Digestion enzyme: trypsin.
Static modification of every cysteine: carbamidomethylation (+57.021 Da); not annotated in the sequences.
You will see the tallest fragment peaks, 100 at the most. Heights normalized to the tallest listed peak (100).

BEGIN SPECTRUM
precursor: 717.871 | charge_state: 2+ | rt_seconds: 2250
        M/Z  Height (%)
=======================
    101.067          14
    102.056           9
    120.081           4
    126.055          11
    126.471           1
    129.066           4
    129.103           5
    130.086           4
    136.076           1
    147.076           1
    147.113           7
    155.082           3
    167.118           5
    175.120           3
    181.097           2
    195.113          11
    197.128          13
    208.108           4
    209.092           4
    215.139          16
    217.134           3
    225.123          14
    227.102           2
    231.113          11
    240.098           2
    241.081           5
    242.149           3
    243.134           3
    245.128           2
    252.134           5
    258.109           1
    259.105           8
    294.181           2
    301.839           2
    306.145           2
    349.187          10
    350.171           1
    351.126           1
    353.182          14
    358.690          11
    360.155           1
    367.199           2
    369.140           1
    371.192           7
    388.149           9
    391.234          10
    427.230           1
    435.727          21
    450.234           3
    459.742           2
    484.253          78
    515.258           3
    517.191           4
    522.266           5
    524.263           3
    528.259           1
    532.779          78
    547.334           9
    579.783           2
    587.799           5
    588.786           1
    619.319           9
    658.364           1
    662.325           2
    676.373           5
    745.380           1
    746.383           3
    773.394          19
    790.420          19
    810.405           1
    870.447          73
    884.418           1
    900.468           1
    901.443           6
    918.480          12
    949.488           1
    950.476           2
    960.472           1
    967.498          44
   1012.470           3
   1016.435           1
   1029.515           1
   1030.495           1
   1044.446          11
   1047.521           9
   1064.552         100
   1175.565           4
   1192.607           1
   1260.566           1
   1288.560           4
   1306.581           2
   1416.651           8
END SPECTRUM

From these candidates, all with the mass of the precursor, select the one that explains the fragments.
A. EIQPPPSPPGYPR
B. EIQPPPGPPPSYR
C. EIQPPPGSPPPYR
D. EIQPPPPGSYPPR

Answer: B
Matched b and y ion counts: 11 for A, 14 for B, 12 for C and 12 for D.

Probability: 99%
Annotation: 102.056: a(1); 136.076: immonium Y; 155.082: int(PG); 167.118: int(PP-CO); 175.120: y(1); 195.113: int(PP); 215.139: a(2); 225.123: b(2)-H2O; 242.149: int(IQ); 243.134: b(2); 252.134: int(PPG); 349.187: int(PPPG); 353.182: b(3)-H2O; 358.690: y(6)^2+; 371.192: b(3); 435.727: y(8)^2+; 450.234: b(4)-H2O; 484.253: y(9)^2+; 522.266: y(4); 524.263: y(10)-NH3^2+; 532.779: y(10)^2+; 587.799: y(11)-H2O^2+; 619.319: y(5); 773.394: y(7); 870.447: y(8); 949.488: y(9)-H2O; 950.476: y(9)-NH3; 967.498: y(9); 1047.521: y(10)-NH3; 1064.552: y(10); 1192.607: y(11)